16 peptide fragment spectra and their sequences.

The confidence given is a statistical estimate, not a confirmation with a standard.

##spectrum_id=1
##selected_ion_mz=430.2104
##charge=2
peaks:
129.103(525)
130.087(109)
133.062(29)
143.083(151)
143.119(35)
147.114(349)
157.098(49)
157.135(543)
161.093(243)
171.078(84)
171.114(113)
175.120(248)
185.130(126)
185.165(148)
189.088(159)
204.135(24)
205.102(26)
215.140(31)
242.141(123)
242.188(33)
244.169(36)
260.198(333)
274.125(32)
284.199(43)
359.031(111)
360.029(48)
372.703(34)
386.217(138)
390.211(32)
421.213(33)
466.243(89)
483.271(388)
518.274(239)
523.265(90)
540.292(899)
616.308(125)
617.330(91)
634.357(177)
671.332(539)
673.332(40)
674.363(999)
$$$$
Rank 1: STMGPPNR, probability 99%
Identified fragments: 161.093 [a2]; 171.078 [b2-H2O]; 175.120 [y1]; 189.088 [b2]; 242.141 [y4 2+]; 386.217 [y3]; 466.243 [y4-NH3]; 483.271 [y4]; 523.265 [y5-NH3]; 540.292 [y5]; 671.332 [y6]

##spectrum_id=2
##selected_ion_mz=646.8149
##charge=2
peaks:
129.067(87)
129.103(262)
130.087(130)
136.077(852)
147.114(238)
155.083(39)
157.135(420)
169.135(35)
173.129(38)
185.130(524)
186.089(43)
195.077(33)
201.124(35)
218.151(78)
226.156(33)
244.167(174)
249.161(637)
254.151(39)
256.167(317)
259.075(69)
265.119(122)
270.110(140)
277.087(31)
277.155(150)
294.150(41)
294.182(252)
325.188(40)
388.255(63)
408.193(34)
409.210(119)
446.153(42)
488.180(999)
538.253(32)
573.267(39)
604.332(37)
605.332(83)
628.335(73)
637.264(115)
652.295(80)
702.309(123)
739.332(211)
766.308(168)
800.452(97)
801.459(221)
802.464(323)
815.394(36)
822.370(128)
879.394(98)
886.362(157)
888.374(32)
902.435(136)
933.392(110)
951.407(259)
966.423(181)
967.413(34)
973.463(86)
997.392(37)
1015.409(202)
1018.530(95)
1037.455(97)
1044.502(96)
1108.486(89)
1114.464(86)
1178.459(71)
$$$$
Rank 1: ALAASLEDNNM(ox)K, probability 99%
Identified fragments: 129.103 [y1-H2O]; 130.087 [y1-NH3]; 147.114 [y1]; 157.135 [a2]; 185.130 [b2]; 256.167 [b3]; 294.150 [y2]; 408.193 [y3]; 573.267 [y5-CH4SO]; 637.264 [y5]; 702.309 [y6-CH4SO]; 766.308 [y6]; 815.394 [y7-CH4SO]; 879.394 [y7]; 966.423 [y8]; 973.463 [y9-CH4SO]; 1037.455 [y9]; 1044.502 [y10-CH4SO]

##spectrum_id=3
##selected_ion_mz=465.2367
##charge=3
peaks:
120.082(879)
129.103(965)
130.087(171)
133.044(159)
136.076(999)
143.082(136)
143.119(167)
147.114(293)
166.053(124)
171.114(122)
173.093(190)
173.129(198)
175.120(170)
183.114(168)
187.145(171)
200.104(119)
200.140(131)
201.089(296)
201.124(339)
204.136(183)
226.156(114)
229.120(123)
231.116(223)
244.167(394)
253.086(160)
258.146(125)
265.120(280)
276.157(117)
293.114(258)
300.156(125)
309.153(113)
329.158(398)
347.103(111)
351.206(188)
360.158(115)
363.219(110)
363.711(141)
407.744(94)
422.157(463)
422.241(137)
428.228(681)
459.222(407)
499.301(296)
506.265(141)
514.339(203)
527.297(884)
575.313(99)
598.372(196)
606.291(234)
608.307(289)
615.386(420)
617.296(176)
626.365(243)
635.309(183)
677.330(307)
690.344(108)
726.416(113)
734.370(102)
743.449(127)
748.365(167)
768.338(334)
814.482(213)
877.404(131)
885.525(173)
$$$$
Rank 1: RGDVVVC(cam)GEAFGK, probability 99%
Identified fragments: 120.082 [Imm-F]; 129.103 [y1-H2O]; 130.087 [y1-NH3]; 133.044 [Imm-C(cam)]; 147.114 [y1]; 204.136 [y2]; 329.158 [b3]; 347.103 [int(C(cam)GE)]; 351.206 [y3]; 422.241 [y4]; 428.228 [b4]; 499.301 [a5]; 527.297 [b5]; 598.372 [a6]; 608.307 [y6]; 626.365 [b6]; 768.338 [y7]

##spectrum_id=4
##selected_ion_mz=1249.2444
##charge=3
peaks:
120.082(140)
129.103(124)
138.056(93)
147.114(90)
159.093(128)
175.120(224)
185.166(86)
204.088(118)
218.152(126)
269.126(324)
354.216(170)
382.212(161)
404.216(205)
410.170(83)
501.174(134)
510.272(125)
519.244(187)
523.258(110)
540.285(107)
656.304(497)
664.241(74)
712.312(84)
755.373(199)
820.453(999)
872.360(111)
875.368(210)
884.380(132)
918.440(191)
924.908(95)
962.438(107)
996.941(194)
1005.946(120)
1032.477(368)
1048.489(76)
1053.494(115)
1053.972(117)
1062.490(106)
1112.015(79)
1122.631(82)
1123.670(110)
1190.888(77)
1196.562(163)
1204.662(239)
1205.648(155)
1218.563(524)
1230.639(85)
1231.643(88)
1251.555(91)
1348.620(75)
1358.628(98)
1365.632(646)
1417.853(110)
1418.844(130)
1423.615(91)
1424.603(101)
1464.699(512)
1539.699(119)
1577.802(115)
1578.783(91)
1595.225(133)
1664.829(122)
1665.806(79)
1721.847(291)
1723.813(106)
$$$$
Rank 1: ASPGNIQSC(cam)DLHEGDWGTVGSIVFWNYVHDGEAK, probability 99%
Identified fragments: 120.082 [Imm-F]; 129.103 [y1-H2O]; 147.114 [y1]; 159.093 [Imm-W]; 218.152 [y2]; 269.126 [int(PGN)]; 382.212 [int(PGNI)]; 404.216 [y4]; 410.170 [b5-NH3]; 510.272 [int(PGNIQ)]; 519.244 [y5]; 523.258 [b6-NH3]; 540.285 [b6]; 656.304 [y6]; 755.373 [b8]; 875.368 [b16-H2O 2+]; 884.380 [b16 2+]; 918.440 [y8]; 1032.477 [y9]; 1196.562 [y32 3+]; 1218.563 [y10]; 1348.620 [y11-NH3]; 1365.632 [y11]; 1464.699 [y12]; 1539.699 [y27 2+]; 1577.802 [y13]; 1595.225 [y28-NH3 2+]; 1664.829 [y14]; 1721.847 [y15]

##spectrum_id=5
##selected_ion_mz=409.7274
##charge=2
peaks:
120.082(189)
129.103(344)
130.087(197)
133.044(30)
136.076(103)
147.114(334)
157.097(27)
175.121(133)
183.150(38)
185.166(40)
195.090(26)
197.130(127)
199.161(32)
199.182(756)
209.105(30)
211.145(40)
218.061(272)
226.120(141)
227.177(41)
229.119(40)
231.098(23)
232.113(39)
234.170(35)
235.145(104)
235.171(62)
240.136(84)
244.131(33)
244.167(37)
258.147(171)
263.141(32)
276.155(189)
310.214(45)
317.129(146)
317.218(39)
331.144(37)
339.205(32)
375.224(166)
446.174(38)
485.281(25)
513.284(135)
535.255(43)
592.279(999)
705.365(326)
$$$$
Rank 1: LIGC(cam)VEK, probability 99%
Identified fragments: 129.103 [y1-H2O]; 130.087 [y1-NH3]; 133.044 [Imm-C(cam)]; 147.114 [y1]; 199.182 [a2]; 218.061 [int(GC(cam))]; 227.177 [b2]; 229.119 [int(VE)]; 258.147 [y2-H2O]; 276.155 [y2]; 317.129 [int(GC(cam)V)]; 331.144 [int(IGC(cam))]; 375.224 [y3]; 446.174 [int(GC(cam)VE)]; 535.255 [y4]; 592.279 [y5]; 705.365 [y6]

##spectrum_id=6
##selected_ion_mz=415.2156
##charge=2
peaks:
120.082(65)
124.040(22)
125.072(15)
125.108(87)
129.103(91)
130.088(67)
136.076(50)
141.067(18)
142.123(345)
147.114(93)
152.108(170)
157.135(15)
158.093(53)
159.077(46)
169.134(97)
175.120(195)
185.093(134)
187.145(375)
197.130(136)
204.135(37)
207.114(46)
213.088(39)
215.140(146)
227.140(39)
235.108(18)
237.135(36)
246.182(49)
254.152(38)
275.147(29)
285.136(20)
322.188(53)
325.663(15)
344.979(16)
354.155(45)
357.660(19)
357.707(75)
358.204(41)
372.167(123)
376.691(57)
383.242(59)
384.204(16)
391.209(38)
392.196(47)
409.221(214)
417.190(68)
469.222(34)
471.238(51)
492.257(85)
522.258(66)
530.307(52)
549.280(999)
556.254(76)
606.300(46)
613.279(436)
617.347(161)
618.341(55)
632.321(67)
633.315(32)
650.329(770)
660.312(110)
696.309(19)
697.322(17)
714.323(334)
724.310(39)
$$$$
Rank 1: DPSFHVK, probability 90%
Identified fragments: 120.082 [Imm-F]; 129.103 [y1-H2O]; 130.088 [y1-NH3]; 147.114 [y1]; 185.093 [a2]; 213.088 [b2]; 246.182 [y2]; 357.707 [y6 2+]; 383.242 [y3]; 530.307 [y4]; 617.347 [y5]

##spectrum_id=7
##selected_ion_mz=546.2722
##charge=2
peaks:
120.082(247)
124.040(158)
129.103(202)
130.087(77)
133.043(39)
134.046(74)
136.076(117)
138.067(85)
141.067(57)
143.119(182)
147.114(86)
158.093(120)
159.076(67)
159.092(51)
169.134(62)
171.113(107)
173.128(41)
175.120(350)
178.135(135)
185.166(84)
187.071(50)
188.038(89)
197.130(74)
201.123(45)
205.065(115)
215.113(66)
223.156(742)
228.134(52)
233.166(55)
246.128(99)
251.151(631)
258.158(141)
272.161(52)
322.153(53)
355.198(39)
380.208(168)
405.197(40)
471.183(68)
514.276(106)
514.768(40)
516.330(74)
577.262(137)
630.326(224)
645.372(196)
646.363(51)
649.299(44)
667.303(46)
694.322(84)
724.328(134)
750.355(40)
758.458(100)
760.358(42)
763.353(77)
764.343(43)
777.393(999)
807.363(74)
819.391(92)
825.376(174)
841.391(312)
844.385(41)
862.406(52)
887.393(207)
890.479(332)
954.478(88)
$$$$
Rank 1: HLFGSVEM(ox)R, probability 99%
Identified fragments: 120.082 [Imm-F]; 158.093 [y1-NH3]; 175.120 [y1]; 223.156 [a2]; 251.151 [b2]; 258.158 [y2-CH4SO]; 322.153 [y2]; 380.208 [b3-H2O]; 514.276 [prec-CH4SO 2+]; 630.326 [y6-CH4SO]; 694.322 [y6]; 777.393 [y7-CH4SO]; 841.391 [y7]; 890.479 [y8-CH4SO]; 954.478 [y8]

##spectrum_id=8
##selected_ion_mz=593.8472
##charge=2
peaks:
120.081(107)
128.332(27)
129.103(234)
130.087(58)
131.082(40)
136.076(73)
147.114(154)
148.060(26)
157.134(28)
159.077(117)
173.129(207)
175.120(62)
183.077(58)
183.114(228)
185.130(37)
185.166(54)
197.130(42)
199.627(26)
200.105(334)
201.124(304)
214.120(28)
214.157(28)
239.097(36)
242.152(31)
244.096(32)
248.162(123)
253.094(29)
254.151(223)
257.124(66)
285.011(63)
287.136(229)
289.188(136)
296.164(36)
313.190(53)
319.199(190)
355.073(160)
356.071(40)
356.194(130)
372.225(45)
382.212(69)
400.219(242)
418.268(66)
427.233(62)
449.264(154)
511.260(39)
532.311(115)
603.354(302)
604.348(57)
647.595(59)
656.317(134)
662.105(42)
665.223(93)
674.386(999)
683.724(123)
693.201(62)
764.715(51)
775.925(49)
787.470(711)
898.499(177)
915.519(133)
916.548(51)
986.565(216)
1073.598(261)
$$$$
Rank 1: ISAQIAANVATK, probability 99%
Identified fragments: 129.103 [y1-H2O]; 130.087 [y1-NH3]; 131.082 [int(SA-CO)]; 147.114 [y1]; 157.134 [int(IA-CO)]; 159.077 [int(SA)]; 173.129 [a2]; 183.114 [b2-H2O]; 185.130 [int(IA)]; 200.105 [int(AQ)]; 201.124 [b2]; 214.120 [int(NV)]; 214.157 [int(QI-CO)]; 242.152 [int(QI)]; 248.162 [y2]; 254.151 [b3-H2O]; 257.124 [int(AAN)]; 287.136 [int(SAQ)]; 313.190 [int(AQI)]; 319.199 [y3]; 356.194 [int(AANV)]; 372.225 [a4]; 382.212 [b4-H2O]; 400.219 [b4]; 418.268 [y4]; 449.264 [y9-H2O 2+]; 532.311 [y5]; 603.354 [y6]; 674.386 [y7]; 787.470 [y8]; 898.499 [y9-NH3]; 986.565 [y10]; 1073.598 [y11]

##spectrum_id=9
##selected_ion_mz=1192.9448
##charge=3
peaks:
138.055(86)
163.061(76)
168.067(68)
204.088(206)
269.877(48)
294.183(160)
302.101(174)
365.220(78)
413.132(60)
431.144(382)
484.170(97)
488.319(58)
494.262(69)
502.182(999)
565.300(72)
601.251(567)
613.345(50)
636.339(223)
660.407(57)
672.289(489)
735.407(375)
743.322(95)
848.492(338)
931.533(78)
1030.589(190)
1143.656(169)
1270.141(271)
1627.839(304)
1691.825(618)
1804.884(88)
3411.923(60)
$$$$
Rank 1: (ac)-SGDEAVAAPVVPPVAEAAVIPEDM(ox)DVSTALELTVR, probability 90%
Identified fragments: 294.183 [int(VPP)]; 302.101 [b3]; 365.220 [int(PPVA)]; 413.132 [b4-H2O]; 431.144 [b4]; 484.170 [b5-H2O]; 488.319 [y4]; 494.262 [int(PPVAE)]; 502.182 [b5]; 565.300 [int(PPVAEA)]; 601.251 [b6]; 672.289 [b7]; 743.322 [b8]; 1691.825 [y15]

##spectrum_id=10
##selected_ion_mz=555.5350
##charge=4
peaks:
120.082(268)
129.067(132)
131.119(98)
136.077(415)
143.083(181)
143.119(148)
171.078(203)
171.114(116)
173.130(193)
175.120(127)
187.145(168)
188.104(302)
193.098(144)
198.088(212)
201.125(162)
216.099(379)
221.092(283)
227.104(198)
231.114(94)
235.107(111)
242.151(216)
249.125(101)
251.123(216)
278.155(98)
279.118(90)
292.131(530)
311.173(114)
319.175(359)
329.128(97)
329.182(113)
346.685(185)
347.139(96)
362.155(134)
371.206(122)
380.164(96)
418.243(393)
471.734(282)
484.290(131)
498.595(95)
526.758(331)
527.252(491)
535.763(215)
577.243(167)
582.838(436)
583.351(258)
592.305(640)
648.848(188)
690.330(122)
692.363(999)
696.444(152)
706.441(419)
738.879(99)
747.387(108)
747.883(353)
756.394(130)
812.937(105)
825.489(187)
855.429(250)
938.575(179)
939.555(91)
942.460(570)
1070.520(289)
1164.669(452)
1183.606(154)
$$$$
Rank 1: NTMFTLQSLLQSYHHVSGR, probability 99%
Identified fragments: 120.082 [Imm-F]; 136.077 [Imm-Y]; 173.130 [int(SL-CO)]; 175.120 [y1]; 188.104 [a2]; 198.088 [b2-H2O]; 201.125 [int(SL)]; 216.099 [b2]; 231.114 [int(FT-H2O)]; 242.151 [int(LQ)]; 249.125 [int(FT)]; 251.123 [int(MF-CO)]; 278.155 [y5 2+]; 279.118 [int(MF)]; 311.173 [int(LQS-H2O)]; 319.175 [y3]; 329.128 [b3-H2O]; 329.182 [int(LQS)]; 346.685 [y6 2+]; 347.139 [b3]; 362.155 [int(TMF-H2O)]; 380.164 [int(TMF)]; 418.243 [y4]; 471.734 [y8 2+]; 526.758 [y9-H2O 2+]; 527.252 [y9-NH3 2+]; 535.763 [y9 2+]; 577.243 [b5-H2O]; 592.305 [y10 2+]; 648.848 [y11 2+]; 690.330 [b6-H2O]; 692.363 [y6]; 747.387 [y13-H2O 2+]; 747.883 [y13-NH3 2+]; 756.394 [y13 2+]; 812.937 [y14 2+]; 855.429 [y7]; 942.460 [y8]; 1070.520 [y9]; 1183.606 [y10]

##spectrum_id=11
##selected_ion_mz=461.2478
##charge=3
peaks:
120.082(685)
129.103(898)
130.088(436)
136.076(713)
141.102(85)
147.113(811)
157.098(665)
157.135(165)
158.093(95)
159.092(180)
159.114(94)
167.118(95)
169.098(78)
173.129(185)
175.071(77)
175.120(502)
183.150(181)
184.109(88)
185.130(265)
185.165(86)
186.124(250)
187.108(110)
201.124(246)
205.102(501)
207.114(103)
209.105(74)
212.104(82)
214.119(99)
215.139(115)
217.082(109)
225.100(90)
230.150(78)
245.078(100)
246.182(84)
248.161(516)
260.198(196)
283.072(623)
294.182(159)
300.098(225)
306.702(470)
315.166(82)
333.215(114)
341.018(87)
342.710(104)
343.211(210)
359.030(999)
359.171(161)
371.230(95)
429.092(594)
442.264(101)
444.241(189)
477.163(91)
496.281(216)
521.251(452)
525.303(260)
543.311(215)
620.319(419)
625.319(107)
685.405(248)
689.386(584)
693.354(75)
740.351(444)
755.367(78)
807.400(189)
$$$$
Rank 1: KLEATVDEYSVK, probability 99%
Identified fragments: 129.103 [y1-H2O]; 130.088 [y1-NH3]; 136.076 [Imm-Y]; 147.113 [y1]; 246.182 [y2]; 333.215 [y3]; 371.230 [b3]; 442.264 [b4]; 496.281 [y4]; 525.303 [b5-H2O]; 543.311 [b5]; 625.319 [y5]; 740.351 [y6]

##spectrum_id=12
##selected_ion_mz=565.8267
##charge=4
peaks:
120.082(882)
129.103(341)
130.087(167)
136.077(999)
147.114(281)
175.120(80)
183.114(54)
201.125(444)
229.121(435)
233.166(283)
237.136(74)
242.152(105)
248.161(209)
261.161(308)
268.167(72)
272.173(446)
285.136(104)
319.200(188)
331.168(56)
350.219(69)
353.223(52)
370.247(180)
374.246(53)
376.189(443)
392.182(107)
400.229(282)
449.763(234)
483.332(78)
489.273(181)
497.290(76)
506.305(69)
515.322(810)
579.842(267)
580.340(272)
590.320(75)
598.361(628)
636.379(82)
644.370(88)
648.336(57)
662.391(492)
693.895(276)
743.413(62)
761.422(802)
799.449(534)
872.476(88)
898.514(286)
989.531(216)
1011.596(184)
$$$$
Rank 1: KLQLDYLDLFLVHFPVATK, probability 99%
Identified fragments: 120.082 [Imm-F]; 129.103 [y1-H2O]; 130.087 [y1-NH3]; 136.077 [Imm-Y]; 147.114 [y1]; 201.125 [y4-NH3 2+]; 229.121 [int(LD)]; 233.166 [b4-H2O 2+]; 237.136 [int(VH)]; 242.152 [int(LQ)]; 248.161 [y2]; 261.161 [int(LF)]; 268.167 [int(PVA)]; 285.136 [int(HF)]; 319.200 [y3]; 350.219 [int(LVH)]; 353.223 [b3-NH3]; 370.247 [b3]; 374.246 [int(LFL)]; 376.189 [int(DLF)]; 392.182 [int(LDY)]; 400.229 [y7 2+]; 449.763 [y8 2+]; 483.332 [b4]; 489.273 [int(LDLF)]; 497.290 [int(FLVH)]; 506.305 [y9 2+]; 515.322 [y5]; 579.842 [y10 2+]; 580.340 [y10 2+ M+1]; 598.361 [b5]; 636.379 [y11 2+]; 662.391 [y6]; 693.895 [y12 2+]; 743.413 [b6-H2O]; 761.422 [b6]; 799.449 [y7]; 898.514 [y8]; 989.531 [b8]; 1011.596 [y9]

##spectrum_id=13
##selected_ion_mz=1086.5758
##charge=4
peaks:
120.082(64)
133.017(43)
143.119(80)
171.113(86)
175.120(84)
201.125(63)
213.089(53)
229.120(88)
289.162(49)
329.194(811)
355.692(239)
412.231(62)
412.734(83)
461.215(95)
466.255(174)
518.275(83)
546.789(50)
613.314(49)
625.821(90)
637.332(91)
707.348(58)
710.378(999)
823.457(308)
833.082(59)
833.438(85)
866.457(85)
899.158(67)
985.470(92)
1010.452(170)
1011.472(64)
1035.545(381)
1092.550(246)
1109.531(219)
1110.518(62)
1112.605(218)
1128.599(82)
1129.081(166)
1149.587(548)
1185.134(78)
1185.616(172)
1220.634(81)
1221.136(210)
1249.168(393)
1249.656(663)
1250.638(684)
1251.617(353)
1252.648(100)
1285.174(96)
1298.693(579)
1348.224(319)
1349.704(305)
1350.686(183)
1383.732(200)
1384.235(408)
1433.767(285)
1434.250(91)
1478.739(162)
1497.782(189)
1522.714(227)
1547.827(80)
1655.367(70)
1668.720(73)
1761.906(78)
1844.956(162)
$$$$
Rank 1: LLDPIREQFPTISFADFHQLAGVVAVEVTGGPDIPFHPGR, probability 90%
Identified fragments: 120.082 [Imm-F]; 143.119 [int(VA-CO)]; 171.113 [int(VA)]; 175.120 [y1]; 201.125 [int(IS)]; 213.089 [int(DP)]; 229.120 [int(LD)]; 329.194 [y3]; 355.692 [y6 2+]; 412.231 [y7 2+]; 466.255 [y4]; 518.275 [y9 2+]; 546.789 [y10 2+]; 613.314 [y5]; 625.821 [y12 2+]; 710.378 [y6]; 823.457 [y7]; 899.158 [b24 3+]; 1035.545 [y9]; 1092.550 [y10]; 1112.605 [b9]; 1128.599 [b19 2+]; 1149.587 [y11]; 1185.134 [b20 2+]; 1220.634 [b21 2+]; 1221.136 [b21 2+ M+1]; 1249.168 [b22 2+]; 1250.638 [y12]; 1298.693 [b23 2+]; 1348.224 [b24 2+]; 1349.704 [y13]; 1383.732 [b25 2+]; 1384.235 [b25 2+ M+1]; 1478.739 [y14]; 1497.782 [b27 2+]

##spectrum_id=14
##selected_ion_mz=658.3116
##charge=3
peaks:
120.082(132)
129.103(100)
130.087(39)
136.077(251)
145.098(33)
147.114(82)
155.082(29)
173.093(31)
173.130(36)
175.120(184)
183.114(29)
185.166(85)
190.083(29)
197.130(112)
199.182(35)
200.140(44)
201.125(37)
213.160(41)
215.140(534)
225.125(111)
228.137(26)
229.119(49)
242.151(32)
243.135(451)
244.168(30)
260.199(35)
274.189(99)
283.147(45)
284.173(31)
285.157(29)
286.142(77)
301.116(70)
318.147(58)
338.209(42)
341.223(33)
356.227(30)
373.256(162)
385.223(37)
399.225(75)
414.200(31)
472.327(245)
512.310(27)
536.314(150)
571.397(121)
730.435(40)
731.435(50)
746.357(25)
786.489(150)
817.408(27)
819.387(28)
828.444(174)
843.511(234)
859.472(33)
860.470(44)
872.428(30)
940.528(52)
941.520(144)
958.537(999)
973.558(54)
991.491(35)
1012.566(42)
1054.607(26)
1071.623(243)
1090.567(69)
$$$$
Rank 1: ATYFGC(cam)GGM(ox)AIGIC(cam)ITHK, probability 90%
Identified fragments: 120.082 [Imm-F]; 129.103 [y1-H2O]; 130.087 [y1-NH3]; 136.077 [Imm-Y]; 145.098 [a2]; 147.114 [y1]; 155.082 [b2-H2O]; 173.093 [b2]; 284.173 [y2]; 318.147 [b3-H2O]; 385.223 [y3]; 819.387 [y15 2+]; 828.444 [y7]; 941.520 [y8]; 1012.566 [y9]

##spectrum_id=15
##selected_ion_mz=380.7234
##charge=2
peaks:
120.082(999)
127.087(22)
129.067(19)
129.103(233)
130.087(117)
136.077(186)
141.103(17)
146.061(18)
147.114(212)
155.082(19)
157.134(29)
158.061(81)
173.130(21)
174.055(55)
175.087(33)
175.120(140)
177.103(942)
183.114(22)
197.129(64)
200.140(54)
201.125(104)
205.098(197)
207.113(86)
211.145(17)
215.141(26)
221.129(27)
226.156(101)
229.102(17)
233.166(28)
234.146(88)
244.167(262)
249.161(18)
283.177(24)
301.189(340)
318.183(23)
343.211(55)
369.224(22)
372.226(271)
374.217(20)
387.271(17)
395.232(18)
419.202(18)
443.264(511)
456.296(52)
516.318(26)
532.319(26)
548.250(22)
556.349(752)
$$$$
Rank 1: GFLAAGPK, probability 99%
Identified fragments: 120.082 [Imm-F]; 127.087 [int(GP-CO)]; 129.067 [int(AG)]; 129.103 [y1-H2O]; 130.087 [y1-NH3]; 147.114 [y1]; 155.082 [int(GP)]; 177.103 [a2]; 205.098 [b2]; 226.156 [y2-H2O]; 244.167 [y2]; 283.177 [y3-H2O]; 301.189 [y3]; 318.183 [b3]; 372.226 [y4]; 443.264 [y5]; 556.349 [y6]

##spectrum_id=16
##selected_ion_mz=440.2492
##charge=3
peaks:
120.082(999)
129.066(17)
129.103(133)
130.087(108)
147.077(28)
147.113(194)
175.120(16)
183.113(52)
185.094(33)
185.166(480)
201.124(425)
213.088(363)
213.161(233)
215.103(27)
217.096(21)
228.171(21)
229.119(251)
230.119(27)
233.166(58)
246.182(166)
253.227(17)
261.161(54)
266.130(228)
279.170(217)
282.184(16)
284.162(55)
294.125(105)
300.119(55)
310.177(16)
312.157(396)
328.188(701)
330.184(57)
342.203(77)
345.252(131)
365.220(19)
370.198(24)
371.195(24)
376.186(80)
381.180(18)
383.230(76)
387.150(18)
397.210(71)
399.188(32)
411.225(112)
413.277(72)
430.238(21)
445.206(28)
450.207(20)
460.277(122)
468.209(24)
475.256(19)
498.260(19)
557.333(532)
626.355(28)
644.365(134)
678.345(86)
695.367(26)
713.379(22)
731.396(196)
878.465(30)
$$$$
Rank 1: VIDLFSSPDVVK, probability 99%
Identified fragments: 120.082 [Imm-F]; 129.103 [y1-H2O]; 130.087 [y1-NH3]; 147.113 [y1]; 185.094 [int(SP)]; 185.166 [a2]; 201.124 [int(ID-CO)]; 213.088 [int(PD)]; 213.161 [b2]; 215.103 [int(DV)]; 228.171 [y2-H2O]; 229.119 [int(ID)]; 233.166 [int(LF-CO)]; 246.182 [y2]; 261.161 [int(LF)]; 279.170 [y5 2+]; 300.119 [int(SPD)]; 310.177 [b3-H2O]; 312.157 [int(PDV)]; 328.188 [b3]; 342.203 [int(IDL)]; 345.252 [y3]; 376.186 [int(DLF)]; 387.150 [int(SSPD)]; 399.188 [int(SPDV)]; 411.225 [int(PDVV)]; 460.277 [y4]; 557.333 [y5]; 626.355 [y6-H2O]; 644.365 [y6]; 713.379 [y7-H2O]; 731.396 [y7]; 878.465 [y8]

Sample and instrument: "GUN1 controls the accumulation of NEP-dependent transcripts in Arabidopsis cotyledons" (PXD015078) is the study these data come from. Sample organism: Arabidopsis thaliana. The peptides come from proteins digested with trypsin. Acquisition was done on Q Exactive.